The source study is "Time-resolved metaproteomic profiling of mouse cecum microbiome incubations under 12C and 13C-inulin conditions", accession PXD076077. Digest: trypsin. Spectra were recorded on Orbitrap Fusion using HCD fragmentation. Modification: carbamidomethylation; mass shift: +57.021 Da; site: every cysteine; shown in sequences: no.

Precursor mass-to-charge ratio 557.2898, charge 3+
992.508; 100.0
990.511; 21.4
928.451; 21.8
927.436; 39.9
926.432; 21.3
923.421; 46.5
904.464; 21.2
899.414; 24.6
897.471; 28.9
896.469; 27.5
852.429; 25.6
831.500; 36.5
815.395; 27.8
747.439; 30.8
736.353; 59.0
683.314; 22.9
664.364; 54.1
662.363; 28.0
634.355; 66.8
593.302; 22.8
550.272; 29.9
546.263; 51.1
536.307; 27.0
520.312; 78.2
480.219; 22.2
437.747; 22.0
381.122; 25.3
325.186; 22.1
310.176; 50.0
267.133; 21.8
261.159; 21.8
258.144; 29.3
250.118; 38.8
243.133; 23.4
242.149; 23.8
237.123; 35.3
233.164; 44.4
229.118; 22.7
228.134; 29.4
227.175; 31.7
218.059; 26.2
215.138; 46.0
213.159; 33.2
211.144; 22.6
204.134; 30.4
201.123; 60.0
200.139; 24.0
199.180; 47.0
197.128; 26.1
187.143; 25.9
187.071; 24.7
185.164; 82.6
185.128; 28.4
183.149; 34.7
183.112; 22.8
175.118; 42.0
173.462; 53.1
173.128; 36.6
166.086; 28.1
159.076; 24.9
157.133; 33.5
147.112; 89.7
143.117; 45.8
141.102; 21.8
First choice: VQDHITNDINPLYK (99%)
PTMs: none
Chemical formula: C74H116N20O24
Precursor error: +0.3 ppm
Backbone bonds with an ion: 8 of 13
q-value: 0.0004
Precursor neutral mass: 1668.848 Da
Labelled peaks: y1 (147.112), a2 (200.139), b2 (228.134), y2 (310.176), internal INP (325.186), b4 (480.219), y4 (520.312), b5 (593.302), y5 (634.355), y6 (747.439), b8 (923.421)